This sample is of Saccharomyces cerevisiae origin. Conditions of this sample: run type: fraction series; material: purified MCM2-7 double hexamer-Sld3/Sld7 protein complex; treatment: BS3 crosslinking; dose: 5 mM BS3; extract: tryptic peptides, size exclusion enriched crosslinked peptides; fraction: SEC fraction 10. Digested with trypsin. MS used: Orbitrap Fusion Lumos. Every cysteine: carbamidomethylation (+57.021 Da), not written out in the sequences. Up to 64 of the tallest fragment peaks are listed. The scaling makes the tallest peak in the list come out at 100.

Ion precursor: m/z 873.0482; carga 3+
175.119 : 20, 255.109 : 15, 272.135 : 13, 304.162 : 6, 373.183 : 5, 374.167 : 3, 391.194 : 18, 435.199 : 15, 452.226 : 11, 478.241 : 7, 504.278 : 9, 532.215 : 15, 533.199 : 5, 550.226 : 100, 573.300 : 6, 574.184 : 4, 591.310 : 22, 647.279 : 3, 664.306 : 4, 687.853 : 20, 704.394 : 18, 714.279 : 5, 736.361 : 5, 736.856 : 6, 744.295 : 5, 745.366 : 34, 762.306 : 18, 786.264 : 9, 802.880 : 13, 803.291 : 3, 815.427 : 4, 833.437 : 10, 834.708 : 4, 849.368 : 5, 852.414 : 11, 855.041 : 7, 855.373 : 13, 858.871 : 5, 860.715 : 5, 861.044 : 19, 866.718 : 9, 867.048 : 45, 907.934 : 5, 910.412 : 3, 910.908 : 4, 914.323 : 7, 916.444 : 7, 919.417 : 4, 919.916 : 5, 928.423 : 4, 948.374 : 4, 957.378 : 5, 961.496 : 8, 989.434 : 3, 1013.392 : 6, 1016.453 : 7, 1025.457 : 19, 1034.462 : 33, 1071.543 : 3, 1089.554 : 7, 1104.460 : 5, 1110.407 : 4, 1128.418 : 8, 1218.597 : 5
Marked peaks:
175.119,y1 +R
304.162,y2 +E
391.194,y3 +S
504.278,y4 +L
591.310,y5 +S
704.394,y6 +L
833.437,y7 +E
961.496,y8 +Q
1089.554,y9 +Q
1218.597,y10 +E
687.853,y11++ +R
745.366,y12++ +D
802.880,y13++ +D
852.414,y14++ +V
916.444,y15++ +Q
1034.462,y17++ +PD(+23.96)
834.708,y20+++ +RYD
272.135,b2 +DR
435.199,b3 +Y
550.226,b4 +D
647.279,b5 +P
786.264,b6 +D(+23.96)
914.323,b7 +Q
1013.392,b8 +V
1128.418,b9 +D
957.378,b15++
373.183,y3-H2O
374.167,y3-NH3
573.300,y5-H2O
815.427,y7-H2O
1071.543,y9-H2O
736.361,y12-H2O++
736.856,y12-NH3++
907.934,y15-NH3++
1025.457,y17-H2O++
255.109,b2-NH3
532.215,b4-H2O
533.199,b4-NH3
1110.407,b9-H2O
948.374,b15-H2O++
867.048,p-H2O+++
Potential peptides:
1. DRYDPDQVDDREQQELSLSER + an aluminium ion in place of three protons (+23.958 Da) (site open), 0.90
Protein match: DNA replication licensing factor MCM2 (MCM2, P29469); Position in protein: 89-109; Precursor neutral mass: 2616.123 Da